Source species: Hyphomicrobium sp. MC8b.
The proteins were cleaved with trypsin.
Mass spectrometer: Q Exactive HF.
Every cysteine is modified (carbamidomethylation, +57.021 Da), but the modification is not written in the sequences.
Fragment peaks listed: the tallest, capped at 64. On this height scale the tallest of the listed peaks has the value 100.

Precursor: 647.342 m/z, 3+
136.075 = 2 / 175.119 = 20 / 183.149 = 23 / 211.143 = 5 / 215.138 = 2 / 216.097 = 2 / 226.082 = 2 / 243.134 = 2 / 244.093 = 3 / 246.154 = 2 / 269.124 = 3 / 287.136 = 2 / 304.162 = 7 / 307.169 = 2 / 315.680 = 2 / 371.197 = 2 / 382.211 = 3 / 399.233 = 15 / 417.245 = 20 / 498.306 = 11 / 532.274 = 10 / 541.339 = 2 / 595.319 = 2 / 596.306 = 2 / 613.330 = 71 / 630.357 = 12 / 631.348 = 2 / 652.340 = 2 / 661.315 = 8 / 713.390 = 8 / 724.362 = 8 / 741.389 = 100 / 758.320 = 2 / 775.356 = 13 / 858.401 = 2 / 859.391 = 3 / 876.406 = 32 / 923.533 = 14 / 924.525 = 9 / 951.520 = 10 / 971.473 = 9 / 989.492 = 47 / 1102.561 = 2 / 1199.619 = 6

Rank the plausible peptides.
RLEVDQPILTNEDLER (prob. 99%)

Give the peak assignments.
y(1) 175.119, PI-CO internal 183.149, PI internal 211.143, LT internal 215.138, TN internal 216.097, LE internal 243.134, DQ internal 244.093, y(2)-NH3 287.136, y(2) 304.162, b(5) 2+ 307.169, b(6) 2+ 371.197, b(3)-NH3 382.211, b(3) 399.233, y(3) 417.245, b(4) 498.306, y(4) 532.274, b(5)-H2O 595.319, b(5)-NH3 596.306, b(5) 613.330, b(11)-H2O 2+ 631.348, y(5) 661.315, a(6) 713.390, b(6)-NH3 724.362, b(6) 741.389, y(6) 775.356, y(7)-H2O 858.401, y(7) 876.406, a(8) 923.533, b(8) 951.520, y(8)-H2O 971.473, y(8) 989.492, y(9) 1102.561, y(10) 1199.619

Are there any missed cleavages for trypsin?
The number of missed sites is 1: after R1.